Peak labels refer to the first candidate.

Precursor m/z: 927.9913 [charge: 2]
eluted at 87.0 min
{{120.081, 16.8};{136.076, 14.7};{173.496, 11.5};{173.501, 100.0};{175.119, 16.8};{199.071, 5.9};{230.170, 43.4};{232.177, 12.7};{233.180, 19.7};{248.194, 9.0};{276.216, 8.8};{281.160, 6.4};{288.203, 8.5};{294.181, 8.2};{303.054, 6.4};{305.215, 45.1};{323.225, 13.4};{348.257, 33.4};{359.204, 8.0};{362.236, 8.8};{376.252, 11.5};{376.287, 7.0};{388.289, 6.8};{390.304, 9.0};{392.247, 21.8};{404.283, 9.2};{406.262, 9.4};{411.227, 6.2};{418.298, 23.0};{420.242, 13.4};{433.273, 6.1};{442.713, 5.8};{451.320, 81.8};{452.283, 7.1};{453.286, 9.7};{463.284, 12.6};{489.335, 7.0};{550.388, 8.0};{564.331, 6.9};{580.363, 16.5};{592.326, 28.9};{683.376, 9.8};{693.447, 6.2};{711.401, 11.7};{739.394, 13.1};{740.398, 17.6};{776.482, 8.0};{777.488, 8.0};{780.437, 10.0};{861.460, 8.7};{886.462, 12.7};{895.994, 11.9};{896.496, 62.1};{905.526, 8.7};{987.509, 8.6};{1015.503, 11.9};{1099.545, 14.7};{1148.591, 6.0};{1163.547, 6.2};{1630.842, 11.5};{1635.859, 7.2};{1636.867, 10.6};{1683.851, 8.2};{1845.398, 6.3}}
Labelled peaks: 120.081 Imm-F; 305.215 cleaved tag; 392.247 b1; 451.320 y1; 463.284 b2; 564.331 a3; 580.363 y2; 592.326 b3; 693.447 y3; 711.401 a4; 739.394 b4; 776.482 y4-CH4SO; 777.488 y4-CH4SO+i; 886.462 b5; 895.994 p-CH4SO(2+); 905.526 y5-CH4SO; 987.509 a6; 1015.503 b6
Possible sequences:
#1 [TMTpro]-SAEFFEM[Oxidation]LEK[TMTpro] - 99%
Modified residues: a TMTpro tag on the N-terminus, oxidation on M7 and a TMTpro tag on K10
Monoisotopic mass: 1853.9730 Da
Share of listed intensity explained: 34%
Bond coverage: 9 of 9
Precursor neutral mass: 1853.968 Da
Order not fixed by the main ion series: none

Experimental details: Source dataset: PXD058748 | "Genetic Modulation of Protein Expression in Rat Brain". The sample was sourced from Rattus norvegicus. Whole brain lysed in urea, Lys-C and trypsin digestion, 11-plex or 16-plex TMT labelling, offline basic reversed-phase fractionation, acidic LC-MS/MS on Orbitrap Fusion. Sample details: material: whole brain. Protein digestion was performed with trypsin. These are HCD spectra acquired on Orbitrap Fusion.